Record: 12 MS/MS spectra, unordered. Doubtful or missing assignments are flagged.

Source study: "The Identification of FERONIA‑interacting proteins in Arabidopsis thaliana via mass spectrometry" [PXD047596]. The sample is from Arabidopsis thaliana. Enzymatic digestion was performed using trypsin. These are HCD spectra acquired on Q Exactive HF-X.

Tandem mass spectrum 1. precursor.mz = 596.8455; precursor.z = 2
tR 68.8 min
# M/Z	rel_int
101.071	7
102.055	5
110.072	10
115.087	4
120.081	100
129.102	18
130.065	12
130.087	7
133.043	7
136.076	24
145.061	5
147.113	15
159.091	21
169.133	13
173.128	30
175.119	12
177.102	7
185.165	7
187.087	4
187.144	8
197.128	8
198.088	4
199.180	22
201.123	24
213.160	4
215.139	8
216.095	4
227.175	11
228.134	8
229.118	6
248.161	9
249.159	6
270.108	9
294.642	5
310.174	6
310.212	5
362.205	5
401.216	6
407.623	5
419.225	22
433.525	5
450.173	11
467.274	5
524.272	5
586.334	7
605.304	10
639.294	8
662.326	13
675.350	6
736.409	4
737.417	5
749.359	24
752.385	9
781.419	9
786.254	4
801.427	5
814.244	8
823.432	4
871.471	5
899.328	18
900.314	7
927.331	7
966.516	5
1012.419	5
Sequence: LLTLIN[Deamidated]DVYK
Confidence in the match: high, 90%
Runners-up: n/a
Modified residues: deamidation on N6
Theoretical neutral mass: 1191.6751 Da
Ion assignments:
  129.102 y1-H2O
  130.087 y1-NH3
  136.076 immonium Y
  147.113 y1
  199.180 a2
  227.175 b2
  310.174 y2
  310.212 b3-H2O
  524.272 y4
  639.294 y5
  752.385 y6
  966.516 y8

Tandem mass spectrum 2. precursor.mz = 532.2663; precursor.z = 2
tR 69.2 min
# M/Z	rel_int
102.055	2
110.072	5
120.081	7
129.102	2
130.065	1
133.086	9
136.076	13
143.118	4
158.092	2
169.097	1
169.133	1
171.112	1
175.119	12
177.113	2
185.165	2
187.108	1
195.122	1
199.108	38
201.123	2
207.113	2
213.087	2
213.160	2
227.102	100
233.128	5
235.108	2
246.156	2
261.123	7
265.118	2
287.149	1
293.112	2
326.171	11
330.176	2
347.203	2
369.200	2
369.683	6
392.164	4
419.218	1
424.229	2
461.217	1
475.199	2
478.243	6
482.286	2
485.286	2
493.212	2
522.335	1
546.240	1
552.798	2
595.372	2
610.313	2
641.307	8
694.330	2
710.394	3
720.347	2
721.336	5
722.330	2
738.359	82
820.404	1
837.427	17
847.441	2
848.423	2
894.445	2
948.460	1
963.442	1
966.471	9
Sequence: PEVPYMTAR
Confidence in the match: very high, 99%
Runners-up: n/a
Modified residues: none
Theoretical neutral mass: 1062.5168 Da
Ion assignments:
  102.055 immonium E
  136.076 immonium Y
  158.092 y1-NH3
  175.119 y1
  199.108 a2
  227.102 b2
  233.128 internal PY-CO
  246.156 y2
  261.123 internal PY
  326.171 b3
  330.176 y3-NH3
  347.203 y3
  369.683 y6²⁺
  392.164 internal PYM
  419.218 y7²⁺
  461.217 y4-NH3
  478.243 y4
  493.212 internal PYMT
  641.307 y5
  720.347 y6-H2O
  721.336 y6-NH3
  738.359 y6
  820.404 y7-NH3
  837.427 y7
  948.460 y8-H2O
  966.471 y8

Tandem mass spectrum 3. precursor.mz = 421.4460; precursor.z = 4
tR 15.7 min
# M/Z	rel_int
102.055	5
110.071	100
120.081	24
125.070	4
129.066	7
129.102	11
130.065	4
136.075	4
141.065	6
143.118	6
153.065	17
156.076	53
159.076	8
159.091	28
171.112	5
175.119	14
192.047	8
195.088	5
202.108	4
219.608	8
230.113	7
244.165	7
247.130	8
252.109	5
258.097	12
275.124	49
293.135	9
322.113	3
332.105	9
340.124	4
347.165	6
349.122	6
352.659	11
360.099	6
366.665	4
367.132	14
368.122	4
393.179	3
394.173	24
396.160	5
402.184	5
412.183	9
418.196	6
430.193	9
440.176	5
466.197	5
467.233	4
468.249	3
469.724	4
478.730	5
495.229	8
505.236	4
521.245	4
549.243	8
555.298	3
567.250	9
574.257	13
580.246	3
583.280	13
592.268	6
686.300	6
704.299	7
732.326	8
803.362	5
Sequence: HNDVNFGTQDHN[Deamidated]RK
Confidence in the match: very low, 30%
Runners-up: n/a
Ion assignments:
  110.071 immonium H
  120.081 immonium F
  129.102 y1-H2O
  252.109 b2
  349.122 b3-H2O
  367.132 b3
  368.122 internal DHN[Deamidated]
  466.197 b4
  469.724 y8-H2O²⁺
  478.730 y8²⁺
  555.298 y4
  580.246 b5

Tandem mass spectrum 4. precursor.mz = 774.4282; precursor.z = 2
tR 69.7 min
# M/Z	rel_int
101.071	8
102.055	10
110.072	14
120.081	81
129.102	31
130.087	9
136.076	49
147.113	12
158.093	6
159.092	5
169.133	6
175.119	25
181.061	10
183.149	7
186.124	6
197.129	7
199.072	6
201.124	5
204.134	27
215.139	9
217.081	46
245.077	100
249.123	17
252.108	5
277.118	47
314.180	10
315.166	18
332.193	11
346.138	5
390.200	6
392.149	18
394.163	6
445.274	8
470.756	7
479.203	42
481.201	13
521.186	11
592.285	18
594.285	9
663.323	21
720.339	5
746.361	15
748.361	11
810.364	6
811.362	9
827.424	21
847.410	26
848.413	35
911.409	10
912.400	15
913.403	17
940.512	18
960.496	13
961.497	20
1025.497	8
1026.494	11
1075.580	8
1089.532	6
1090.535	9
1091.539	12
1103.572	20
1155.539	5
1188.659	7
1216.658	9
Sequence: GREEILELYLQGK
Confidence in the match: very high, 99%
Runners-up: n/a
Modified residues: none
Theoretical neutral mass: 1546.8355 Da
Ion assignments:
  101.071 immonium Q
  102.055 immonium E
  129.102 y1-H2O
  130.087 y1-NH3
  136.076 immonium Y
  147.113 y1
  186.124 y2-H2O
  204.134 y2
  314.180 y3-H2O
  315.166 y3-NH3
  332.193 y3
  445.274 y4
  470.756 b8²⁺
  827.424 b7
  940.512 b8
  1075.580 a9
  1103.572 b9
  1188.659 y10-NH3
  1216.658 b10

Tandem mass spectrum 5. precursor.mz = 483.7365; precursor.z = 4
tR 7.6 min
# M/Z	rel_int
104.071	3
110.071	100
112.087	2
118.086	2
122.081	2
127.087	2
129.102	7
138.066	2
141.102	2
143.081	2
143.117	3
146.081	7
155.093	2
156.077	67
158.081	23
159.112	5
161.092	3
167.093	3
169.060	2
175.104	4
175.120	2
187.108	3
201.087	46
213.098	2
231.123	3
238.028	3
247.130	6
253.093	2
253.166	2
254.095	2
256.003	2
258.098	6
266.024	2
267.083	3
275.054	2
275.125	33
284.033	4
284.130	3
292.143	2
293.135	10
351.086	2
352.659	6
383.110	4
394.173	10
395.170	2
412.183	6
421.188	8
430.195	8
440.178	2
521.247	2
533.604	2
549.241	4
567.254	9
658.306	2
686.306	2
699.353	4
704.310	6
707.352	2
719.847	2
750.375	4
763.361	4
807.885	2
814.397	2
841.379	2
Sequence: unidentified

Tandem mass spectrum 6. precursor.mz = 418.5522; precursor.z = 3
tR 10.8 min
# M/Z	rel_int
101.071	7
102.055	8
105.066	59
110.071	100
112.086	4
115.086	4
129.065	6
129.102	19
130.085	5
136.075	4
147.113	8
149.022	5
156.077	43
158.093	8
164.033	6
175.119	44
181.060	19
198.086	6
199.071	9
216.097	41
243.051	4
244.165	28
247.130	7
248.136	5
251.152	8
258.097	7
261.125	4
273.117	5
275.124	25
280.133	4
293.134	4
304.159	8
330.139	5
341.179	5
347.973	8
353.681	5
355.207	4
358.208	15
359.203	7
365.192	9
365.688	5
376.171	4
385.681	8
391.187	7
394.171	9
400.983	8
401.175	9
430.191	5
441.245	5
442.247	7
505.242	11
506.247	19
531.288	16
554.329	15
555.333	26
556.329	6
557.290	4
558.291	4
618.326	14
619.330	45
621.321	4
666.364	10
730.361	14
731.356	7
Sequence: HLSQQQPATSR via the M+1 peak
Confidence in the match: very low, 30%
Runners-up: n/a
Ion assignments:
  101.071 immonium Q
  110.071 immonium H
  112.086 immonium R-NH3
  158.093 y1-NH3
  175.119 y1
  251.152 b2
  531.288 y5
  558.291 y10²⁺

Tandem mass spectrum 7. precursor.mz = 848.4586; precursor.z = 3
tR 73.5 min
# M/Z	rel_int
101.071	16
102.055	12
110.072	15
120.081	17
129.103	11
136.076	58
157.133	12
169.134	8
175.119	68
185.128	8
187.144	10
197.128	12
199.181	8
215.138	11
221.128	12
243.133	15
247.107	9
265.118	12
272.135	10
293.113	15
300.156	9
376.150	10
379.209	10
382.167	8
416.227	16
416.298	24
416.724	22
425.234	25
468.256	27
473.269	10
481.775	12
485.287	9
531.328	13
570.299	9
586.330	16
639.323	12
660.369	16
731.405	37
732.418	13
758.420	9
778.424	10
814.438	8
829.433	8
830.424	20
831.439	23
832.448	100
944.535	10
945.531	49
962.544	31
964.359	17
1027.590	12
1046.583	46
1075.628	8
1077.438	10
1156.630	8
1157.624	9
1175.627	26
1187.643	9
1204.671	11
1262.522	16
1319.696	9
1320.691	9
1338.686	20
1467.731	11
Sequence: QLHTLANALLEYETLTAEDIKR via the M+1 peak
Confidence in the match: very high, 99%
Runners-up: n/a
Modified residues: none
Theoretical neutral mass: 2541.3439 Da
Ion assignments:
  101.071 a1
  102.055 immonium E
  110.072 immonium H
  136.076 immonium Y
  157.133 internal LA-CO
  175.119 y1
  185.128 internal LA
  187.144 internal TL-CO
  197.128 internal TL-H2O
  215.138 internal TL
  243.133 internal LE
  265.118 internal EY-CO
  293.113 internal EY
  379.209 b3
  416.227 b8-H2O²⁺
  416.298 y3
  416.724 y7²⁺
  425.234 b8²⁺
  473.269 y8²⁺
  481.775 b9²⁺
  531.328 y4
  660.369 y5
  731.405 y6
  778.424 b7
  814.438 y7-H2O
  831.439 b8-H2O
  832.448 y7
  944.535 b9-H2O
  945.531 y8
  962.544 b9
  1046.583 y9
  1075.628 b10
  1157.624 y10-H2O
  1175.627 y10
  1187.643 b11-NH3
  1204.671 b11
  1320.691 y11-H2O
  1338.686 y11
  1467.731 y12

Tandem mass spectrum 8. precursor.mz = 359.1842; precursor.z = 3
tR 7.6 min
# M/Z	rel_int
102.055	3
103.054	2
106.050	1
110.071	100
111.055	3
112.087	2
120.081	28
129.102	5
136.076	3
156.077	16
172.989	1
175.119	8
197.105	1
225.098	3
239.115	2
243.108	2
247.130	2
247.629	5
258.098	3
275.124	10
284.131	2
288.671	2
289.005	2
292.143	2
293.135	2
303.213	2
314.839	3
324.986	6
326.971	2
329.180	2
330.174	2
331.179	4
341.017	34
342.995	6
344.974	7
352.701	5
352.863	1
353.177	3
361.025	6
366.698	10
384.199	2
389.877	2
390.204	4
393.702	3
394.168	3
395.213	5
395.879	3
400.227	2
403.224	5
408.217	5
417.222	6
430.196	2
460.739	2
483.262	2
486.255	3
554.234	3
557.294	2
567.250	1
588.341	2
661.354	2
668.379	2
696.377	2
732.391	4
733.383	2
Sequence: HGRPGVGATHS
Confidence in the match: very low, 25%
Runners-up: n/a
Ion assignments:
  106.050 y1
  110.071 immonium H
  112.087 immonium R-NH3
  225.098 y2-H2O
  243.108 y2
  329.180 internal VGAT
  331.179 b7²⁺
  353.177 precursor-H2O³⁺
  366.698 b8²⁺
  408.217 b9-H2O²⁺
  417.222 b9²⁺
  460.739 y10-H2O²⁺
  661.354 b7
  732.391 b8

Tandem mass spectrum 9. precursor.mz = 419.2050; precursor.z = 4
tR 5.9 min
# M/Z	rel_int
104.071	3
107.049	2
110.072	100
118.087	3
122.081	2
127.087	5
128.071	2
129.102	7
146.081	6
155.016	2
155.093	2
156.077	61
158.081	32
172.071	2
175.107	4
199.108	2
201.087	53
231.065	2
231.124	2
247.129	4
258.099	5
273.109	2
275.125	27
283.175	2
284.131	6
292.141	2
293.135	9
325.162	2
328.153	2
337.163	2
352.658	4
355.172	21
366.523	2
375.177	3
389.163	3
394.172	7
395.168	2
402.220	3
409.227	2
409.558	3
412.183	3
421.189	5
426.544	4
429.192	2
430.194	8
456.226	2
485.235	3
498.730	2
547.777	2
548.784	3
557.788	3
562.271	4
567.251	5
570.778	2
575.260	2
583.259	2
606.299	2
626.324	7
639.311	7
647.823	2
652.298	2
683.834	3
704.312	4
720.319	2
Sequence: no peptide assigned

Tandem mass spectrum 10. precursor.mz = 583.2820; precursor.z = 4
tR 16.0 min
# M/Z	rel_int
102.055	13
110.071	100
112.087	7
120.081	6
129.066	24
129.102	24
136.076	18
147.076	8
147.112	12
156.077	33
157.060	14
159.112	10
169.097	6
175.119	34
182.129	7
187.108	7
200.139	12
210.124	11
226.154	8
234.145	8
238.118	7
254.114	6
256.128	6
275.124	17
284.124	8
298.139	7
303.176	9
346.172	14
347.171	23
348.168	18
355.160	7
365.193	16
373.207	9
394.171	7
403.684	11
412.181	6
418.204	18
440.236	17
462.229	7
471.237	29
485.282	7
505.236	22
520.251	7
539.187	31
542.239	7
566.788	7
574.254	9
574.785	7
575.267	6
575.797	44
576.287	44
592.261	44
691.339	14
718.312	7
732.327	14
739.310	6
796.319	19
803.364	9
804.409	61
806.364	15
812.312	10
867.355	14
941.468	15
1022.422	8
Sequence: VSETGPKPVHNTGGYN[Deamidated]GGHHQR
Confidence in the match: high, 90%
Runners-up: n/a
Modified residues: deamidation on N16
Theoretical neutral mass: 2329.0948 Da
Ion assignments:
  102.055 immonium E
  110.071 immonium H
  112.087 immonium R-NH3
  136.076 immonium Y
  159.112 a2
  169.097 b2-H2O
  175.119 y1
  187.108 b2
  238.118 internal TGP-H2O
  256.128 internal TGP
  298.139 b3-H2O
  303.176 y2
  346.172 y6²⁺
  403.684 y7²⁺
  440.236 y3
  542.239 y10²⁺
  691.339 y6
  718.312 y13²⁺
  806.364 y7

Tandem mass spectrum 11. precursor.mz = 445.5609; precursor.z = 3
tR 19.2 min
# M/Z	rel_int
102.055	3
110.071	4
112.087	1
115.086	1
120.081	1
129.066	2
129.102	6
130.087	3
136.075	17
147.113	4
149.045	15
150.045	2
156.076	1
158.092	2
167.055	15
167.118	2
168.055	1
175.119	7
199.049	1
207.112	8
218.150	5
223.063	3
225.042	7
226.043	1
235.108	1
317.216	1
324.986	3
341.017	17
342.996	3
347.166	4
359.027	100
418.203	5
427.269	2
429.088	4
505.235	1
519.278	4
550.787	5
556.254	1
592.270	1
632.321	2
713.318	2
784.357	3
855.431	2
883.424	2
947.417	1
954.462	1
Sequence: AYNRPSEEAVAK
Confidence in the match: high, 95%
Runners-up: n/a
Modified residues: none
Theoretical neutral mass: 1333.6626 Da
Ion assignments:
  102.055 immonium E
  112.087 immonium R-NH3
  129.102 y1-H2O
  130.087 y1-NH3
  136.075 immonium Y
  147.113 y1
  207.112 a2
  218.150 y2
  235.108 b2
  317.216 y3
  550.787 y10²⁺
  632.321 y11²⁺
  947.417 b8

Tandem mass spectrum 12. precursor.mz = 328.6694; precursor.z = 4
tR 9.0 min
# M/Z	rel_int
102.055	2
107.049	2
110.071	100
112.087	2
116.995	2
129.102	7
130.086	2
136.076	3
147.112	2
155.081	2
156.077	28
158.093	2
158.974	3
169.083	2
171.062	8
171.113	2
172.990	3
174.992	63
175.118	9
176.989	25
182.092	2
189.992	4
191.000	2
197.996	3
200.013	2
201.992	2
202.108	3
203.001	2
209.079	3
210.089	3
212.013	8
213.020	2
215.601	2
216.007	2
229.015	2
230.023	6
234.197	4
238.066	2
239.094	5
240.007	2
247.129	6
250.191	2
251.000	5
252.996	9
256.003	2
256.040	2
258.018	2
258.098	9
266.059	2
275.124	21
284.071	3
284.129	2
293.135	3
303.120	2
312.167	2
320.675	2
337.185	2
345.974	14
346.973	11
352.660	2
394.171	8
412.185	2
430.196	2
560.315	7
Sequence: unknown